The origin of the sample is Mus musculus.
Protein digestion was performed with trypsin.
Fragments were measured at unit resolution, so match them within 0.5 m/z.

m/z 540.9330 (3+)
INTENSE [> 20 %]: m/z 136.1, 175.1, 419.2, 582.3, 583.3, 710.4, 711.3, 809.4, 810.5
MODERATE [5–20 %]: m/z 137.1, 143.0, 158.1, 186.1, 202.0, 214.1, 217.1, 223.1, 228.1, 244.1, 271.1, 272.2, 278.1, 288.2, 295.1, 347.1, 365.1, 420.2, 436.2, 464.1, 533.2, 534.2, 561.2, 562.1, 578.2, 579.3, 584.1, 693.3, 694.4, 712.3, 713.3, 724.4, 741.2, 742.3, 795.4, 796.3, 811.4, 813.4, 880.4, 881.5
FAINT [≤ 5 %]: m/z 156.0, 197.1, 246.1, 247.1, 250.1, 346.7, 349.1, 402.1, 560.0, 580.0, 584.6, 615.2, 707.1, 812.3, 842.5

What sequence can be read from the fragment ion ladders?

Neutral precursor mass: 1619.777 Da, from m/z 540.9330 at charge 3+.

Series: y; read from: C-terminus; start: water plus a proton (19.018):
y1 175.1: +156.1 = R
y2 288.2: +113.1 = L/I
y3 419.2: +131.0 = M
y4 582.3: +163.1 = Y
y5 710.4: +128.1 = K/Q
y6 809.4: +99.0 = V
y7 880.4: +71.0 = A
Delta mass, final y ion to intact peptide (MH+): 740.4 = a stretch of undetermined residues

b fragments, read from the N-terminus, starting with one proton (1.007):
b? 365.1: +364.1 = a stretch of undetermined residues
b? 464.1: +99.0 = V
b? 578.2: +114.1 = N
b? 741.2: +163.0 = Y

From these steps alone: {364.1}VNYAV(K/Q)YMLR. L stands for leucine or isoleucine, which have the same mass.

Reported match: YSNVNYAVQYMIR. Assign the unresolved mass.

YSN accounts for the 364.1 gap (calc. 364.138).
The peptide's calculated mass is 1619.777 Da.

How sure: 0.99
Peaks accounted for:
175.1 y1
288.2 y2
419.2 y3
582.3 y4
710.4 y5
809.4 y6
880.4 y7
579.3 y9²⁺
365.1 b3
464.1 b4
578.2 b5
741.2 b6
158.1 y1-NH3
271.1 y2-NH3
693.3 y5-NH3
347.1 b3-H2O
561.2 b5-NH3
223.1 a2
436.2 a4
136.1 Imm-Y
420.2 y3 M+1
881.5 y7 M+1